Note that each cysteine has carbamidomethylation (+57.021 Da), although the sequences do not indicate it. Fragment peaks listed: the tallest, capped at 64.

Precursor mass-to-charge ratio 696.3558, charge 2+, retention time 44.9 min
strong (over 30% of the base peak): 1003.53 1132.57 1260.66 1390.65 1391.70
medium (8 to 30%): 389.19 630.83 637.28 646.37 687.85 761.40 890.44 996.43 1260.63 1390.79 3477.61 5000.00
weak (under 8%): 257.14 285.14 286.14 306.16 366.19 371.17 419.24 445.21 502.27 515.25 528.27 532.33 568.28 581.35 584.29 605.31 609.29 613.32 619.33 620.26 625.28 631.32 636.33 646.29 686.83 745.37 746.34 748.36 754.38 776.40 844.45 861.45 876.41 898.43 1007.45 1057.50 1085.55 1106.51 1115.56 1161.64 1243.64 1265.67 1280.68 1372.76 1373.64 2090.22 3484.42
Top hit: MKELEDNLLMR
Match probability: 0.99
Molecular formula: C58H102N16O19S2
Theoretical neutral mass: 1390.6949 Da
Precursor error: +1.6 ppm
Explained intensity: 57%
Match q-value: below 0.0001
Measured neutral mass: 1390.697 Da
Labelled peaks: 306.16: y2 | 371.17: b3-H2O | 389.19: b3 | 419.24: y3 | 502.27: b4 | 532.33: y4 | 609.29: b10 2+ | 630.83: y10 2+ | 631.32: b5 | 646.37: y5 | 687.85: prec-NH3 2+ | 746.34: b6 | 761.40: y6 | 890.44: y7 | 1003.53: y8 | 1132.57: y9 | 1243.64: y10-NH3 | 1260.66: y10 | 1391.70: prec

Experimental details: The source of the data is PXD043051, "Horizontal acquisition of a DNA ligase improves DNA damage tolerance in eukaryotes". The sample was prepared from Adineta vaga. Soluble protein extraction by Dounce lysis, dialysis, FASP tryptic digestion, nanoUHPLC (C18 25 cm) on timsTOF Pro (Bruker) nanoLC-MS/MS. The sample was digested using trypsin. Run on timsTOF Pro.